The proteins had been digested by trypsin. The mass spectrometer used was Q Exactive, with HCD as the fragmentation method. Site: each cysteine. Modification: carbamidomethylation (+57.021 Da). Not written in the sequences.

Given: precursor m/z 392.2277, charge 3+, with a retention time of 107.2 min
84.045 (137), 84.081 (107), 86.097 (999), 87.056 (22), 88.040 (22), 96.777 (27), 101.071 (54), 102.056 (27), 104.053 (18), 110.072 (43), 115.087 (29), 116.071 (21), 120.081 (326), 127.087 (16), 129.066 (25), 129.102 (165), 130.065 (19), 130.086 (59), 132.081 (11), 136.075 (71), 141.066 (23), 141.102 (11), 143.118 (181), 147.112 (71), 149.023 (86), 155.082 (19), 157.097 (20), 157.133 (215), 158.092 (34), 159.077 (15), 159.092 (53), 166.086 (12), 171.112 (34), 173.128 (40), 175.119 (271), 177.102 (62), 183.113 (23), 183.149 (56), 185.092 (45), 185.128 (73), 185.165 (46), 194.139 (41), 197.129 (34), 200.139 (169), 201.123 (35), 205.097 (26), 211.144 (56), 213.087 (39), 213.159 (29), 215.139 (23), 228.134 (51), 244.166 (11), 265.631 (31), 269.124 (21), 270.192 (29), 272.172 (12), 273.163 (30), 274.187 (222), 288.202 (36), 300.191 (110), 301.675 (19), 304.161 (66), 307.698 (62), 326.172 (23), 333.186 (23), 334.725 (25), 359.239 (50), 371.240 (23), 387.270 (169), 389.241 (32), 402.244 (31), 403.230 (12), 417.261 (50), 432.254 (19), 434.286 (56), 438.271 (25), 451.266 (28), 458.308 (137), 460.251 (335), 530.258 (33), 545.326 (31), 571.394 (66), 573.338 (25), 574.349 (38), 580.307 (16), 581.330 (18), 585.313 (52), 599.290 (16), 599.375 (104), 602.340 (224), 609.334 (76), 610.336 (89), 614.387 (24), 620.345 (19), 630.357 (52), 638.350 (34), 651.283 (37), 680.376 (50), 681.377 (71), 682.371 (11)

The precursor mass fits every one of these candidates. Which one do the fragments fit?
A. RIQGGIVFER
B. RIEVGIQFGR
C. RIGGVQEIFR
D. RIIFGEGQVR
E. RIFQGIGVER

Best fit: E
Matched fragment ions of the b and y series: 3 for A, 3 for B, 2 for C, 4 for D and 12 for E.

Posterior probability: 99%
Labelled peaks:
- 175.119: y1
- 304.161: y2
- 403.230: y3
- 460.251: y4
- 573.338: y5
- 630.357: y6
- 270.192: b2
- 417.261: b3
- 545.326: b4
- 273.163: b4^2+
- 602.340: b5
- 301.675: b5^2+
- 158.092: y1-NH3
- 127.087: b2-NH3^2+
- 585.313: b5-NH3
- 574.349: a5
- 228.134: internal-GIG
- 84.045: immonium E-H2O
- 86.097: immonium L/I
- 101.071: immonium Q
- 102.056: immonium E
- 120.081: immonium F